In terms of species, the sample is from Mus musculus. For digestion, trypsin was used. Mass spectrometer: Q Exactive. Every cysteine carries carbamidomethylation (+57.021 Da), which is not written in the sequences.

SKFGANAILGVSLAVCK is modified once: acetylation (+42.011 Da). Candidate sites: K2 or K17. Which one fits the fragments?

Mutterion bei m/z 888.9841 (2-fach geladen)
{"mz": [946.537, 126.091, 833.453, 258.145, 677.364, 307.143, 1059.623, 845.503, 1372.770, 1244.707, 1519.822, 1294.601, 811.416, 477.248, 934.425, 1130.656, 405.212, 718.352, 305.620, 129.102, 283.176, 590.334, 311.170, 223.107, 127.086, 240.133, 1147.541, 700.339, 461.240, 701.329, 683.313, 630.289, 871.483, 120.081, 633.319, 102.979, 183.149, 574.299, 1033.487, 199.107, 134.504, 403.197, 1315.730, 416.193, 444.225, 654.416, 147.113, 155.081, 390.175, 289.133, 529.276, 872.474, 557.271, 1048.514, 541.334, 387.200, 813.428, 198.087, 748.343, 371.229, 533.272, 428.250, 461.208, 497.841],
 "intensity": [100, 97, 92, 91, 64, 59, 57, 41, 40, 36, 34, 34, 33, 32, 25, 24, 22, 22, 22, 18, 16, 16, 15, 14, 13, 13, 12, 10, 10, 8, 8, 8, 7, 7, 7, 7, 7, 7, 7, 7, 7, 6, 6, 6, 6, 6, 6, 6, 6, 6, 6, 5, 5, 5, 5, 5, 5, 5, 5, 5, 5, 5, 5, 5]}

For b2 at 258.145, y8 at 833.453 and y9 at 946.537, K2 gives a match and placement on K17 gives none. Modification site K2, peptide SK[Acetyl]FGANAILGVSLAVCK.

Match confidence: very high
Explained peaks: {"147.113": "y1", "307.143": "y2", "477.248": "y4", "590.334": "y5", "677.364": "y6", "833.453": "y8", "946.537": "y9", "1059.623": "y10", "1130.656": "y11", "1244.707": "y12", "1315.730": "y13", "1372.770": "y14", "1519.822": "y15", "258.145": "b2", "405.212": "b3", "533.272": "b5", "718.352": "b7", "129.102": "y1-H2O", "289.133": "y2-H2O", "240.133": "b2-H2O", "387.200": "b3-H2O", "444.225": "b4-H2O", "630.289": "b6-NH3", "700.339": "b7-H2O", "701.329": "b7-NH3", "813.428": "b8-H2O", "371.229": "VSLA internal", "390.175": "FGAN internal", "120.081": "F immonium", "126.091": "K(ac)-NH3 immonium"}